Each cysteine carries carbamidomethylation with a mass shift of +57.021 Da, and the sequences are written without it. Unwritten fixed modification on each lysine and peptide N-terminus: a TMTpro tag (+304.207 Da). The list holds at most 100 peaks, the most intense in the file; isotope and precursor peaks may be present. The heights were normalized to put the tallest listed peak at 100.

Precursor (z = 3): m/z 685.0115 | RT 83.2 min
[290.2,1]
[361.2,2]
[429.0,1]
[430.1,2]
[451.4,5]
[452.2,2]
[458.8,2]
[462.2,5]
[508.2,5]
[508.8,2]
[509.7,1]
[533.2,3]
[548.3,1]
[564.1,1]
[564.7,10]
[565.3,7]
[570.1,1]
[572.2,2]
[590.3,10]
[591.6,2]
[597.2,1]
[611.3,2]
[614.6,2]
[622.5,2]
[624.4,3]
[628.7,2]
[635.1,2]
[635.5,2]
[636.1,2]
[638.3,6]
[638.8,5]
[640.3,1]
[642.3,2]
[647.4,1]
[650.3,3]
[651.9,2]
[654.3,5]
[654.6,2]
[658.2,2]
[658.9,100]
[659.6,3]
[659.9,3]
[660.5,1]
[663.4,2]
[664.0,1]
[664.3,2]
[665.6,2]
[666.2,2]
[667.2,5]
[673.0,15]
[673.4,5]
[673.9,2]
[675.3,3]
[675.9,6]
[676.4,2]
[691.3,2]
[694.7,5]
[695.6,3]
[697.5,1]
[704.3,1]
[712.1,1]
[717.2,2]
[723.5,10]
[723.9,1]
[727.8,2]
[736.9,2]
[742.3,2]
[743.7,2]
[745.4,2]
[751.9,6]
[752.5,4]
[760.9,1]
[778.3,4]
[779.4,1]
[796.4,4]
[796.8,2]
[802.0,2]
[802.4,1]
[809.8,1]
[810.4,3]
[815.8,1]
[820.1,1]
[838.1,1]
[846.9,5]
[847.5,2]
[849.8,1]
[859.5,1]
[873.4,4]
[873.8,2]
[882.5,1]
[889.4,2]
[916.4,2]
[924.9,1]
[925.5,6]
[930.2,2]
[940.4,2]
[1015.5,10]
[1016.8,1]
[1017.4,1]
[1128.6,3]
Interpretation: EFYDGVIFSTGATADR [90%]
Mods: only the fixed ones; Chemical formula: C86[13C]7H138N20[15N]2O30; Share of listed intensity explained: 25%; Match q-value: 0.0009; Protein's organism: Streptomyces formicae; Order taken from the database: F2-V6, S9-T10, A14-R16
Ions assigned:
361.2: y3
462.2: y4
533.2: y5
564.7: b7++
590.3: y6
673.0: b9-H2O++
723.5: b10-H2O++
751.9: b11-H2O++
778.3: y8
779.4: y8 iso1
796.4: b12++
810.4: y15++
846.9: b13++
925.5: y9
1015.5: b6
1128.6: b7

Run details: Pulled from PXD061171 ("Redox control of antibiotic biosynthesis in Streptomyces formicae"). The sample analysed here came from Streptomyces formicae. Proteolysis: trypsin. Recorded with CID fragmentation (instrument: Orbitrap Eclipse). Fragment tolerance: 0.5 m/z.